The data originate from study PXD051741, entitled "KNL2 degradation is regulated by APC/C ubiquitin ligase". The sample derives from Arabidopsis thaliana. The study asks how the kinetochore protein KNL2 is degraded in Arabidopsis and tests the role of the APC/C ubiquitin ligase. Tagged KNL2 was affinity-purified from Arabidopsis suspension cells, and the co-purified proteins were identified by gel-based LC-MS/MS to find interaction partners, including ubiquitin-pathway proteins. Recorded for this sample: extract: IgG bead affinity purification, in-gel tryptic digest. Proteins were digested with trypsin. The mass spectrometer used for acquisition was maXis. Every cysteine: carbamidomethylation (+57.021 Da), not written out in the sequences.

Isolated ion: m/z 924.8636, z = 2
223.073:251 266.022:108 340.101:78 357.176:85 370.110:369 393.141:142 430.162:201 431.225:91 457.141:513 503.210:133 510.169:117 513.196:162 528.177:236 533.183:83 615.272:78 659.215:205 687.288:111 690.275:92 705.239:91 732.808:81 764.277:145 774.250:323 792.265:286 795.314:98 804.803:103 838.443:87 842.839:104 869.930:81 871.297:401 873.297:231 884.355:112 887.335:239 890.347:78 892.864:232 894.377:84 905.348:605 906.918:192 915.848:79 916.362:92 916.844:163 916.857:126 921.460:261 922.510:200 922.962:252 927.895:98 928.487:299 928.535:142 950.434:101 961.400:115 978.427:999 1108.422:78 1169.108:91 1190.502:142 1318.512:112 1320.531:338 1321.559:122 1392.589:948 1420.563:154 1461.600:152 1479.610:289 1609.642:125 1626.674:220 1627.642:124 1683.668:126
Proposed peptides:
  ADENTPNHVPDMASM[+15.9949]GM[+15.9949] - 98%
Elemental formula: C72H113N21O30S3 | Monoisotopic mass: 1847.7124 Da | Precursor error: +0.1 ppm | Matched intensity: 55% | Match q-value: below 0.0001 | Order not shown by the fragments: A1-N4, P6-V9
Fragment assignments: y2 at 223.073; y3 at 370.110; y4 at 457.141; y5 at 528.177; y6 at 659.215; y7 at 774.250; y8 at 871.297; y12 at 1318.512; b4 at 430.162; b9 at 978.427; b11 at 1190.502; b12 at 1321.559; b13 at 1392.589; b14 at 1479.610; b15 at 1626.674; b16 at 1683.668; y4-CH4SO at 393.141; y5-H2O at 510.169; b5-H2O at 513.196; b9-NH3 at 961.400; b14-H2O at 1461.600; b15-NH3 at 1609.642; a9 at 950.434; precursor-CH4SO 2+ at 892.864; precursor-H2O 2+ at 915.848; precursor-NH3 2+ at 916.362; precursor-NH3 2+ isotope at 916.857